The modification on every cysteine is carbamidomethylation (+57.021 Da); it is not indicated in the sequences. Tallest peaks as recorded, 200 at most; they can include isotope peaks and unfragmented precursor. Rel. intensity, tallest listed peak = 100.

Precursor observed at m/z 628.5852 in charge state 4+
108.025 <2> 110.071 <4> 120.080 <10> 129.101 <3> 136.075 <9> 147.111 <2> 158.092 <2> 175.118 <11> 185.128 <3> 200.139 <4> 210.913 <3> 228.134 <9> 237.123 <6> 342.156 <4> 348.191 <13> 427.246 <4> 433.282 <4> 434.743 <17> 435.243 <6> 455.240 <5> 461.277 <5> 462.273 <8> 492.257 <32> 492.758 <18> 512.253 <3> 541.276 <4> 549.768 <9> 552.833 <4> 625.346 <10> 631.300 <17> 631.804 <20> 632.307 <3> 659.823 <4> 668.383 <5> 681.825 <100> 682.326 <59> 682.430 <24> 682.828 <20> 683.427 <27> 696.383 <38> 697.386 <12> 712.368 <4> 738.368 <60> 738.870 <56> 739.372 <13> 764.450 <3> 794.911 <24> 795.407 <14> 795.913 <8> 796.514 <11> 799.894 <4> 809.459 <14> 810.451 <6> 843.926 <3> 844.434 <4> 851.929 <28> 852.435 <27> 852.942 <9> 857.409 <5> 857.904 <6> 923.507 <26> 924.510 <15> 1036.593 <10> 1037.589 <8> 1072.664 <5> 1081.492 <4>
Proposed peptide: FGHLGLAINLITYDDRFNLYR
How sure: 99%
Runners-up: none
Formula: C117H175N31O31; Calculated monoisotopic mass: 2510.3070 Da; Share of listed intensity explained: 82%; Organism: Toxoplasma gondii; Order not shown by the fragments: F1-H3, G5-L6, R16-Y20
Annotated peaks: 110.071 [immonium H] | 120.080 [immonium F] | 136.075 [immonium Y] | 158.092 [y1-NH3] | 175.118 [y1] | 185.128 [int LA] | 200.139 [int IN-CO] | 228.134 [int IN] | 342.156 [b3] | 427.246 [a4] | 434.743 [y6^2] | 435.243 [y6^2 M+1] | 455.240 [b4] | 492.257 [y7^2] | 492.758 [y7^2 M+1] | 549.768 [y8^2] | 625.346 [b6] | 631.300 [y9^2] | 631.804 [y9^2 M+1] | 632.307 [y9^2 M+2] | 668.383 [a7] | 681.825 [y10^2] | 682.326 [y10^2 M+1] | 682.828 [y10^2 M+2] | 696.383 [b7] | 697.386 [b7 M+1] | 738.368 [y11^2] | 738.870 [y11^2 M+1] | 739.372 [y11^2 M+2] | 794.911 [y12^2] | 795.407 [y12^2 M+1] | 795.913 [y12^2 M+2] | 809.459 [b8] | 851.929 [y13^2] | 852.435 [y13^2 M+1] | 852.942 [y13^2 M+2] | 923.507 [b9] | 924.510 [b9 M+1] | 1036.593 [b10] | 1037.589 [b10 M+1]

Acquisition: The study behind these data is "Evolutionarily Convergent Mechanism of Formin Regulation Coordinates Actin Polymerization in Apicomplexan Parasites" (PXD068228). Material from Toxoplasma gondii ME49 was analysed. Conditions of this sample: strain: ME49; extract: in-gel tryptic digest. The digest was prepared with trypsin. The mass spectrometer was Orbitrap Eclipse.